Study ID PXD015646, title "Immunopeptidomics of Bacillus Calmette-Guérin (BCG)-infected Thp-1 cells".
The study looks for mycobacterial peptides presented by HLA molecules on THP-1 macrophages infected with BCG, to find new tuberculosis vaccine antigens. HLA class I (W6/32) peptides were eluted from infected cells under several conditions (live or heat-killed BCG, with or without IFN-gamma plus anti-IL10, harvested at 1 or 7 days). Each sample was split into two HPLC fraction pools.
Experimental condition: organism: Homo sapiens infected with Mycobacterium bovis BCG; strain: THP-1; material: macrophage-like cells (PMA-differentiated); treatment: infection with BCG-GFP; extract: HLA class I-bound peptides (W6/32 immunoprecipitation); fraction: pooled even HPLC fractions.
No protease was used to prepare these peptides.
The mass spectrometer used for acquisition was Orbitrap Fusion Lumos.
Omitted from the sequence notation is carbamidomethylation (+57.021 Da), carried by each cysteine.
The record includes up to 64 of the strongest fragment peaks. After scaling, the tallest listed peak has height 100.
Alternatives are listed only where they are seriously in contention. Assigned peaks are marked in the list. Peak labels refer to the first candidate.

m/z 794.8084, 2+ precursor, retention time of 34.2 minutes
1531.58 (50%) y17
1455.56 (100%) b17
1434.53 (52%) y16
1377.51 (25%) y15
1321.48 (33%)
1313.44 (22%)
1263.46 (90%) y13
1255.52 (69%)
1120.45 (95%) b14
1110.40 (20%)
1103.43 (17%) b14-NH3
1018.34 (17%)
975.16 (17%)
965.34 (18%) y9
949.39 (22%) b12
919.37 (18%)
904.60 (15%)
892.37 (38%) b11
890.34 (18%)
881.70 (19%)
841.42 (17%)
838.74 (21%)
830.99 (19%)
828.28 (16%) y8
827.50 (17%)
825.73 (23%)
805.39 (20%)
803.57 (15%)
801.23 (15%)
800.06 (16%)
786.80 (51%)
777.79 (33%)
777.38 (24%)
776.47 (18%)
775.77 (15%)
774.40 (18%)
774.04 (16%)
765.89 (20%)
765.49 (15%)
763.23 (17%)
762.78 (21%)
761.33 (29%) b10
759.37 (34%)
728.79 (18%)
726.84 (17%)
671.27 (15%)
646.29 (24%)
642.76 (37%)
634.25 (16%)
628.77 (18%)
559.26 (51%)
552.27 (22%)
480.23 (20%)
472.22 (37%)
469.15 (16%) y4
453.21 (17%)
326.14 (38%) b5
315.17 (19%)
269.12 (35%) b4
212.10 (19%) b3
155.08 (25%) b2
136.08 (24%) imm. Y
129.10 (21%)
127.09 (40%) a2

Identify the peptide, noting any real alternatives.
GPGGGPGGSHMGGNYGDD
Probability: 99%

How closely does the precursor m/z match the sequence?
The theoretical value, m/z 794.8077, yields a relative error of +0.9 ppm.

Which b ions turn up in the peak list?
b2, b3, b4, b5, b10, b11, b12, b14 and b17.

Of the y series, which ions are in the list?
y4, y8, y9, y13, y15, y16 and y17.

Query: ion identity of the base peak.
m/z: 1455.56 | Ion: b17 | Description: the first 17 residues (GPGGGPGGSHMGGNYGD), charge 1+